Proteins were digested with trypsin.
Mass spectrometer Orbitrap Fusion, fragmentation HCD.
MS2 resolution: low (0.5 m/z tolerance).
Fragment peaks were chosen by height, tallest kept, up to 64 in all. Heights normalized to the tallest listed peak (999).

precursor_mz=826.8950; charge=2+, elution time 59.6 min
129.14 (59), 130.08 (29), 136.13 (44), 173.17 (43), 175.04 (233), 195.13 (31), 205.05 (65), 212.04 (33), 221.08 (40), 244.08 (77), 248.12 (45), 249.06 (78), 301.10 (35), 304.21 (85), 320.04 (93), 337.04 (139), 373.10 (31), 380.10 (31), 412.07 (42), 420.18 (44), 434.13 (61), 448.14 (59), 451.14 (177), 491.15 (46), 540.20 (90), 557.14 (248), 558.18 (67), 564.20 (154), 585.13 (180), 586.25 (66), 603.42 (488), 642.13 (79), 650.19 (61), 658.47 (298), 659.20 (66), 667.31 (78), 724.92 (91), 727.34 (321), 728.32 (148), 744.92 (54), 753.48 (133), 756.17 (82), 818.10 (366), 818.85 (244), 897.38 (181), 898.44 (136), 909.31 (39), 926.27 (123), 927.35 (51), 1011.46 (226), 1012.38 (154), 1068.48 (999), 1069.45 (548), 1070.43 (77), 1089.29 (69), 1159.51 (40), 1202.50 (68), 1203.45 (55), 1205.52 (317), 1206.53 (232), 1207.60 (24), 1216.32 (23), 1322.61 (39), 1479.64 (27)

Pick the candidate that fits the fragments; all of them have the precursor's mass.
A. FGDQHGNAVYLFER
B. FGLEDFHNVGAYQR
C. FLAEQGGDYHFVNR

Best fit: A
Compare the matched b and y ions: 22 for A, 6 for B and 3 for C.

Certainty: 0.99
Labelled peaks:
136.13,imm Y
175.04,y1
205.05,b2
304.21,y2
320.04,b3
420.18,a4
434.13,y3-NH3
448.14,b4
451.14,y3
557.14,a5
564.20,y4
585.13,b5
586.25,b5 M+1
603.42,y10 2+
642.13,b6
658.47,y11-H2O 2+
667.31,y11 2+
724.92,y12 2+
727.34,y5
728.32,y5 M+1
753.48,y13 2+
756.17,b7
818.10,parent-H2O 2+
897.38,y7
909.31,b9-NH3
926.27,b9
927.35,b9 M+1
1011.46,y8
1012.38,y8 M+1
1068.48,y9
1069.45,y9 M+1
1089.29,b10
1202.50,b11
1203.45,b11 M+1
1205.52,y10
1206.53,y10 M+1